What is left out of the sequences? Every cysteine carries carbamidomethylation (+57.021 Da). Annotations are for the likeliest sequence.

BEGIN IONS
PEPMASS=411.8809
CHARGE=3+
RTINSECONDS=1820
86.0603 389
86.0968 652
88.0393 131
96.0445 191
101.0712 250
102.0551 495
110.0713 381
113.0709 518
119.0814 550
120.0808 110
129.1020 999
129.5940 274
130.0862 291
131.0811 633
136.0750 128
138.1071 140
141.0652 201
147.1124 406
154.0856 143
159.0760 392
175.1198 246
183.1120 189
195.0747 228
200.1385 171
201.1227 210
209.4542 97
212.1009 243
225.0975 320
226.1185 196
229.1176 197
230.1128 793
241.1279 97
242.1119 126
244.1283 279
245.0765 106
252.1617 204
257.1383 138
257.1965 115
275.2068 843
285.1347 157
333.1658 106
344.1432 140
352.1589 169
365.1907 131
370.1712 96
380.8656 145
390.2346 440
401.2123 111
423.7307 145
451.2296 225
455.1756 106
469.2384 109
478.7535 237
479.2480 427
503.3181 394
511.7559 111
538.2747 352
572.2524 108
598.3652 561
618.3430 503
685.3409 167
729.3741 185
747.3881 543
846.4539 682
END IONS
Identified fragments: 147.11 y1, 275.21 y2, 138.11 y2++, 390.23 y3, 503.32 y4, 252.16 y4++, 618.34 y5, 747.39 y6, 846.45 y7, 423.73 y7++, 159.08 b2, 129.10 y1-H2O, 130.09 y1-NH3, 257.20 y2-H2O, 129.59 y2-NH3++, 729.37 y6-H2O, 365.19 y6-H2O++, 478.75 y8-H2O++, 479.25 y8-NH3++, 141.07 b2-H2O, 242.11 b3-H2O, 370.17 b4-H2O, 469.24 b5-H2O, 131.08 a2, 201.12 VE-CO internal, 212.10 TQ-H2O internal, 229.12 VE internal, 230.11 TQ internal, 244.13 DK internal, 245.08 ED internal, 344.14 VED internal, 86.10 Imm-L/I, 88.04 Imm-D, 101.07 Imm-Q, 102.06 Imm-E
Sequence: GTTQVEDLDKK [secure]
Precursor mass error: -3.2 ppm | Backbone bonds with an ion: 8 of 10 | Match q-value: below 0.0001 | Source protein: ABC transporter substrate-binding protein (RAM_47230, A0A9R0P7T3) | Residues: 172-182 | Species: Amycolatopsis mediterranei | Stretches of unproven order: G1-T2, T3-Q4

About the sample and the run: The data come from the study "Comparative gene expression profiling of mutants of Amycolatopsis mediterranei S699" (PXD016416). The origin of the sample is Amycolatopsis mediterranei S699. The sample: material: cells. Enzyme used for proteolysis: trypsin. MS used: Q Exactive.